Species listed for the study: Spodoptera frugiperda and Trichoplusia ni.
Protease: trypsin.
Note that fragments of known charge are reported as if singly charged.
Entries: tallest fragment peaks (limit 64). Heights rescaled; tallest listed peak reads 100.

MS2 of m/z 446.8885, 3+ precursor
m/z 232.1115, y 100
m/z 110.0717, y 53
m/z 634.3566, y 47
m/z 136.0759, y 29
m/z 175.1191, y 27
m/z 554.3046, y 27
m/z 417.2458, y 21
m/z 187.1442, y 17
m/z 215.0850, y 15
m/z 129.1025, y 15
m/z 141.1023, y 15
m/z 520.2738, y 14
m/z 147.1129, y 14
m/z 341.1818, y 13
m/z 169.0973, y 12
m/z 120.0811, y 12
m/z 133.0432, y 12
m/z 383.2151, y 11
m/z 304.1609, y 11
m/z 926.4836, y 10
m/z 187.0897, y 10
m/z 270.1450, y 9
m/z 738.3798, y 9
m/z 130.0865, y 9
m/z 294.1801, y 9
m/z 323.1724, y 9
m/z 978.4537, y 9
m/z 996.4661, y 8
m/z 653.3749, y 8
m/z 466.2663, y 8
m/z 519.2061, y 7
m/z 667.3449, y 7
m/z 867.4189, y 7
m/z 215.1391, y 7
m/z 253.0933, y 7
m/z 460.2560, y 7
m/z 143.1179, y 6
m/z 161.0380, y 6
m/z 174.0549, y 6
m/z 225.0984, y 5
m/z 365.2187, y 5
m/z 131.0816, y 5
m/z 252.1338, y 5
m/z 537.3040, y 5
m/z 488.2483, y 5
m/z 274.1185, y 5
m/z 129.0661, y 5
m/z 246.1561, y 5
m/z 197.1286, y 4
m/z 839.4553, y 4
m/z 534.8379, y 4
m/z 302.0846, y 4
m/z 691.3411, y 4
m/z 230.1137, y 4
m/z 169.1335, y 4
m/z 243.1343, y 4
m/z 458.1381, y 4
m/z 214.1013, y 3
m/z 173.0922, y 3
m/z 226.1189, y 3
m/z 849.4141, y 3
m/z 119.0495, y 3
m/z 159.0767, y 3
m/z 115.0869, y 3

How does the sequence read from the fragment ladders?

Taking the precursor at m/z 446.8885 with its charge of 3+, we get a neutral mass of 1337.644 Da.

y ions in order from the C-terminus, measured from water plus a proton (19.018):
y1 175.1191: +156.1013 = R
y2 246.1561: +71.0370 = A
y3 383.2151: +137.0590 = H
y4 520.2738: +137.0587 = H
y5 667.3449: +147.0711 = F
y6 738.3798: +71.0349 = A
y7 867.4189: +129.0391 = E
y8 996.4661: +129.0472 = E
Gap between the last y ion and the whole peptide (MH+): 342.18 = a gap that fits R + W (order open)

Start at 1.007 (a proton) and follow the b series from the N-terminus:
b 129.0661: +128.0588 = a gap that fits Q, or A + G (order open)
b 230.1137: +101.0476 = T

b 230.1137 plus y 996.4661 differs from the neutral mass plus two protons by 113.08 = L/I

Combined: [gap 128.0588]TLEEAFHHAR. These steps give only the mass of each gap. Any L could be I.

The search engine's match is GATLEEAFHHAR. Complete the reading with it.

128.0588 = GA (calculated 128.059)
Whole peptide: calculated 1337.648 Da, measured 1337.644.

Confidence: near certain, 99%
Peak identities: 175.12 y(1); 246.16 y(2); 383.22 y(3); 520.27 y(4); 667.34 y(5); 738.38 y(6); 867.42 y(7); 996.47 y(8); 129.07 b(2); 230.11 b(3); 849.41 y(7)-18; 978.45 y(8)-18; 110.07 imm H; 120.08 imm F